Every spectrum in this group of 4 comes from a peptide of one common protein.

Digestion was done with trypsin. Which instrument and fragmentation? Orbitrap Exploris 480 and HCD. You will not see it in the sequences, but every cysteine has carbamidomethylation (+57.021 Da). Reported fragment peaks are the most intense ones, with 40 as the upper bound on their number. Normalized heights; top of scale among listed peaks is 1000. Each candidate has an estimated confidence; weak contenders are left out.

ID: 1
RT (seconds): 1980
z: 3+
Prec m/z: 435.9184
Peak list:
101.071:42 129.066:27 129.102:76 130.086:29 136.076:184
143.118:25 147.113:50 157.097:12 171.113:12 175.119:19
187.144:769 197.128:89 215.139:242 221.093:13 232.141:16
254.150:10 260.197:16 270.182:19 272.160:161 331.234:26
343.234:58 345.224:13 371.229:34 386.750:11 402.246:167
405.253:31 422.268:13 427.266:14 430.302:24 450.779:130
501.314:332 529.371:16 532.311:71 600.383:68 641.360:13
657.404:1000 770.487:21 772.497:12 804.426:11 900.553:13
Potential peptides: {"EIYGADKVVALK": "secure"}
Peaks accounted for: 129.102 -> y1-H2O, 130.086 -> y1-NH3, 136.076 -> imm Y, 147.113 -> y1, 215.139 -> a2, 260.197 -> y2, 270.182 -> internal VVA, 331.234 -> y3, 386.750 -> y7++, 422.268 -> y8++, 430.302 -> y4, 450.779 -> y9++, 529.371 -> y5, 532.311 -> y10++, 772.497 -> y7, 900.553 -> y9
Probable co-eluting peptide: TLGVVGLGR (2+, m/z 436.27): 175.119 -> y1, 232.141 -> y2, 272.160 -> b3, 345.224 -> y3, 371.229 -> b4, 402.246 -> y4, 501.314 -> y5, 600.383 -> y6, 657.404 -> y7, 770.487 -> y8

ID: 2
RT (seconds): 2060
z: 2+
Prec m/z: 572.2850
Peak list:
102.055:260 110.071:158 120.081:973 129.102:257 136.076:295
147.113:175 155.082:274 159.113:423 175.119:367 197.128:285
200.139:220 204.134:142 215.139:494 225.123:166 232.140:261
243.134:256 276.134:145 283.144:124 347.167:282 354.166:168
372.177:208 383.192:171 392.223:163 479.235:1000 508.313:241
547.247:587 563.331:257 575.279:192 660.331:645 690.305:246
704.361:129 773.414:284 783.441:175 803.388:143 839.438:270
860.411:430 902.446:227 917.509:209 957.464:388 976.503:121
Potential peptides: {"SVPGLDIDGDR": "secure"}
Peaks accounted for: 159.113 -> a2, 175.119 -> y1, 347.167 -> y3, 383.192 -> internal PGLD, 479.235 -> y9++, 575.279 -> y5, 690.305 -> y6, 803.388 -> y7, 860.411 -> y8, 957.464 -> y9

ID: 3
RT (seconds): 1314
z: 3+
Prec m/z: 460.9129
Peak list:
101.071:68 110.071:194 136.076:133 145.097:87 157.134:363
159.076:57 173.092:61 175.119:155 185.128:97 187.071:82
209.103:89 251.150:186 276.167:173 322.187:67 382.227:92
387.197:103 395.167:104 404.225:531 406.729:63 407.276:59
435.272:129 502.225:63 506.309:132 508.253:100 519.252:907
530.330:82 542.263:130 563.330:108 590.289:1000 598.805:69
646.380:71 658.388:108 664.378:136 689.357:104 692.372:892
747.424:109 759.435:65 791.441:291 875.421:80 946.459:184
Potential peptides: {"ALLHAGEVADQTR": "secure"}
Peaks accounted for: 101.071 -> imm Q, 110.071 -> imm H, 157.134 -> a2, 159.076 -> internal GE-CO, 175.119 -> y1, 185.128 -> b2, 187.071 -> internal GE, 209.103 -> internal HA, 251.150 -> internal LH, 276.167 -> y2, 322.187 -> internal LHA, 387.197 -> y3-NH3, 395.167 -> internal HAGE, 404.225 -> y3, 407.276 -> a4, 435.272 -> b4, 502.225 -> y4-NH3, 506.309 -> b5, 519.252 -> y4, 542.263 -> y10++, 563.330 -> b6, 590.289 -> y5, 598.805 -> y11++, 664.378 -> a7, 689.357 -> y6, 692.372 -> b7, 791.441 -> b8, 875.421 -> y8, 946.459 -> y9

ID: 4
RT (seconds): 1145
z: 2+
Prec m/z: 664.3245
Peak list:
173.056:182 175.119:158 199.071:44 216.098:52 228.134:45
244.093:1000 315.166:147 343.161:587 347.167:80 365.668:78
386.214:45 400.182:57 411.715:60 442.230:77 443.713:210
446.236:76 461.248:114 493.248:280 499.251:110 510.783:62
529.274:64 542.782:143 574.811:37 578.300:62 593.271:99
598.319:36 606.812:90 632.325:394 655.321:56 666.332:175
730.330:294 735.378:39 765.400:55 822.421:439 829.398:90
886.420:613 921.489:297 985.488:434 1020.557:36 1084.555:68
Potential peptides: {"DGAVVGVHM[+15.9949]VGDR": "secure"}
Peaks accounted for: 173.056 -> b2, 175.119 -> y1, 216.098 -> a3, 228.134 -> internal GAV, 244.093 -> b3, 315.166 -> a4, 343.161 -> b4, 347.167 -> y3, 365.668 -> y6++, 411.715 -> y8-CH4SO++, 442.230 -> b5, 443.713 -> y8++, 446.236 -> y4, 461.248 -> y9-CH4SO++, 493.248 -> y9++, 499.251 -> b6, 510.783 -> y10-CH4SO++, 529.274 -> y5-CH4SO, 542.782 -> y10++, 574.811 -> y12-CH4SO++, 578.300 -> y11++, 593.271 -> y5, 598.319 -> b7, 606.812 -> y12++, 632.325 -> parent-CH4SO++, 655.321 -> parent-H2O++, 666.332 -> y6-CH4SO, 730.330 -> y6, 735.378 -> b8, 765.400 -> y7-CH4SO, 822.421 -> y8-CH4SO, 829.398 -> y7, 886.420 -> y8, 921.489 -> y9-CH4SO, 985.488 -> y9, 1020.557 -> y10-CH4SO, 1084.555 -> y10

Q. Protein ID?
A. Dihydrolipoyl dehydrogenase (lpdA, D6AXU6, Streptomyces albidoflavus).

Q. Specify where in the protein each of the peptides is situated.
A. ALLHAGEVADQTR (56-68), SVPGLDIDGDR (148-158), EIYGADKVVALK (363-374), DGAVVGVHMVGDR (399-411).

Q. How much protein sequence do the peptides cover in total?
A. Residue count: 49 covered of 462 total (11%).